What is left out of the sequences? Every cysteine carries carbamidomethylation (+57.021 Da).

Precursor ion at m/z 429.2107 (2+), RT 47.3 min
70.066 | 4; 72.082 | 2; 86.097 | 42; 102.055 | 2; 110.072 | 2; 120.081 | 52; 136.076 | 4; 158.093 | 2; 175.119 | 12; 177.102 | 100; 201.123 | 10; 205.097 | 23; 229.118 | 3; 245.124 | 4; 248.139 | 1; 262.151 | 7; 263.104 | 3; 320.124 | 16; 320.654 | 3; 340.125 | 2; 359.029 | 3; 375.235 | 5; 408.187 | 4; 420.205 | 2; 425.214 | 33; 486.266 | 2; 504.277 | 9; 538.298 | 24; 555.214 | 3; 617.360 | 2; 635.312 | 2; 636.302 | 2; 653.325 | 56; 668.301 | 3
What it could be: {"GFDIYSR": "firm"}
Elemental formula: C39H56N10O12
Theoretical neutral mass: 856.4079 Da
Error: -1.2 ppm
Matched intensity: 91%
Bond coverage: 5 of 6
Peaks accounted for: 175.119 y1 | 262.151 y2 | 425.214 y3 | 538.298 y4 | 653.325 y5 | 205.097 b2 | 320.124 b3 | 158.093 y1-NH3 | 245.124 y2-NH3 | 408.187 y3-NH3 | 635.312 y5-H2O | 636.302 y5-NH3 | 177.102 a2 | 420.205 parent-H2O²⁺ | 201.123 int DI-CO | 229.118 int DI | 263.104 int FD | 86.097 Imm-L/I | 120.081 Imm-F | 136.076 Imm-Y
Probably co-isolated: SQHSDILESIR, 3+, precursor 428.89. Ions: 375.235 y3 | 504.277 y4 | 555.214 b5 | 617.360 y5 | 668.301 b6

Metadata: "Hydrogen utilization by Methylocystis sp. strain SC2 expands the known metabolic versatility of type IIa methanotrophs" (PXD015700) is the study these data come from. Origin (species): Methylocystis hydrogenophila. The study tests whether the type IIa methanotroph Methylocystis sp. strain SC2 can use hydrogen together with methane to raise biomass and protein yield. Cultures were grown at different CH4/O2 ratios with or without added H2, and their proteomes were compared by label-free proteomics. Sample conditions: strain: SC2; material: cells. Cleaved with trypsin. Which instrument? Q Exactive.